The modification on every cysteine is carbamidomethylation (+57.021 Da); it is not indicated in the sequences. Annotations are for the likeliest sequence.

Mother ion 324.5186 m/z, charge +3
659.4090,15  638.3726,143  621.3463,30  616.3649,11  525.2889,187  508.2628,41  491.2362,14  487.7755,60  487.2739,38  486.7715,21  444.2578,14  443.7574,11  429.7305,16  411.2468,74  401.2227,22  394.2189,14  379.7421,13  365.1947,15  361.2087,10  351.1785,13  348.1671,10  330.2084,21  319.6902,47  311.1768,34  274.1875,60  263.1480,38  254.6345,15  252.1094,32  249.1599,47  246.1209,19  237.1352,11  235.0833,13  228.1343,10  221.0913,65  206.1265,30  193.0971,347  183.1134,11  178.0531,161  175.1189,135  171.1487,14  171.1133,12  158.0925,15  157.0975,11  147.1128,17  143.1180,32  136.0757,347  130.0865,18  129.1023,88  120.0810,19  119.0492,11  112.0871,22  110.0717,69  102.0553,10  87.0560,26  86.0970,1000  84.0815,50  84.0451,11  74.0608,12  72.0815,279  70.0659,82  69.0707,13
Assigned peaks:
175.1189 y1
274.1875 y2
411.2468 y3
206.1265 y3++
525.2889 y4
263.1480 y4++
638.3726 y5
319.6902 y5++
401.2227 y6++
429.7305 y7++
171.1133 b2
158.0925 y1-NH3
394.2189 y3-NH3
508.2628 y4-NH3
254.6345 y4-NH3++
621.3463 y5-NH3
311.1768 y5-NH3++
143.1180 a2
193.0971 int(GY-CO)
221.0913 int(GY)
228.1343 int(LN)
237.1352 int(HV)
252.1094 int(NH)
351.1785 int(NHV)
365.1947 int(LNH)
72.0815 imm(V)
86.0970 imm(L/I)
87.0560 imm(N)
110.0717 imm(H)
112.0871 imm(R-NH3)
136.0757 imm(Y)
Sequence: LGYLNHVR, probability 0.99
Calculated mass: 970.5348 Da; Precursor neutral mass: 970.534 Da; Residues whose order the peaks leave open: none

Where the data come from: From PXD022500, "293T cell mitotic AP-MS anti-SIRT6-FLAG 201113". The sample was sourced from Homo sapiens. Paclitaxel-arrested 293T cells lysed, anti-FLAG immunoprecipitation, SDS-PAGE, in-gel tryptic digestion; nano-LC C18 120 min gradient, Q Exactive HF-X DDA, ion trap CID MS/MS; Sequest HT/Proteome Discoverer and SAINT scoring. Conditions of this sample: strain: HEK293T; material: cells; treatment: paclitaxel (mitotic arrest); time: mitosis; medium: DMEM with 10% fetal bovine serum; extract: anti-FLAG immunoprecipitation, in-gel digest. The protease here was trypsin. Acquired with HCD fragmentation.